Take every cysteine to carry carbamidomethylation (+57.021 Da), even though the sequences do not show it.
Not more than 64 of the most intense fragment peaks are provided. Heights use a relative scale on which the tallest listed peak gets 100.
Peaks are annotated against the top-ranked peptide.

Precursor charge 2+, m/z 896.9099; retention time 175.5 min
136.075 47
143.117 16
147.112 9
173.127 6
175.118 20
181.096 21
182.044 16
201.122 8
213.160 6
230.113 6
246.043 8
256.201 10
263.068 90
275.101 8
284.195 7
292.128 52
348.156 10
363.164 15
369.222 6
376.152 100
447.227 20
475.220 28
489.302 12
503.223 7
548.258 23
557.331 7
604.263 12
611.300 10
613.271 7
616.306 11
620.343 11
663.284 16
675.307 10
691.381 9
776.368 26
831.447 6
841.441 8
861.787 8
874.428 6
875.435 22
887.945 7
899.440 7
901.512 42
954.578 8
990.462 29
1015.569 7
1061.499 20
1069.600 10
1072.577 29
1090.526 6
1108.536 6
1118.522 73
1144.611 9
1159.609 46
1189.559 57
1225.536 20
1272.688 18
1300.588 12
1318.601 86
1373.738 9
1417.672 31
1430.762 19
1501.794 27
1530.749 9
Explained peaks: 175.12 (y1), 548.26 (y4), 663.28 (y5), 776.37 (y6), 875.44 (y7), 990.46 (y8), 1061.50 (y9), 1118.52 (y10), 1189.56 (y11), 1318.60 (y12), 1417.67 (y13), 1530.75 (y14), 263.07 (b2), 376.15 (b3), 475.22 (b4), 604.26 (b5), 1300.59 (y12-H2O), 611.30 (b6-CH4SO), 348.16 (a3), 447.23 (a4), 213.16 (internal-LV)
Best match: DM[+15.9949]LVEAGADVLDNQMR 99%
Formula: C72H121N21O28S2 | Calculated monoisotopic mass: 1791.8131 Da | Precursor mass error: -4.4 ppm | Cleavages seen: 12 of 15 | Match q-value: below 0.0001 | Precursor neutral mass: 1791.805 Da

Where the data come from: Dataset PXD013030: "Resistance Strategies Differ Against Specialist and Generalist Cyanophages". Recorded for this sample: organism: Synechococcus; treatment: cyanophage infection. Cleaved with trypsin. The fragmentation method was HCD, and the measurements were made on Q Exactive.